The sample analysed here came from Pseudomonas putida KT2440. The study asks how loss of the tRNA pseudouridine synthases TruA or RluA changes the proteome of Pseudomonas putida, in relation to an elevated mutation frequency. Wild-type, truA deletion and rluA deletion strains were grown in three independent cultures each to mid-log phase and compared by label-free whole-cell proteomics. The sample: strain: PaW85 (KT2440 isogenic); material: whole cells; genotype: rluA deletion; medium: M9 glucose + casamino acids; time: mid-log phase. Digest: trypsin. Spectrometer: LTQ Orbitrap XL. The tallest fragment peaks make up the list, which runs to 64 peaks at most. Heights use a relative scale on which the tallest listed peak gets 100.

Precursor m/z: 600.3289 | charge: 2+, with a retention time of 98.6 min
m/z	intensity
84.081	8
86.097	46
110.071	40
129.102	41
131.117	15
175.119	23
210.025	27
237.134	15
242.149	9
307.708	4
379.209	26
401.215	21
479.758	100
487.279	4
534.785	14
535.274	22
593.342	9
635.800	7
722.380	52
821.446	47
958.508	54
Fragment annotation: 479.758 -> y8++, 958.508 -> y8, 722.380 -> y6, 821.446 -> y7, 86.097 -> Imm-L/I, 110.071 -> Imm-H, 379.209 -> b3, 175.119 -> y1, 535.274 -> y9-NH3++, 237.134 -> HV internal, 534.785 -> y9-H2O++, 242.149 -> b2, 593.342 -> y5
Suggested sequence: IQHVESFLAR, 99%
Modified residues: none
Mass error: -2.2 ppm
Explained intensity: 78%
Bond coverage: 5 of 9
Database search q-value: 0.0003
Measured neutral mass: 1198.643 Da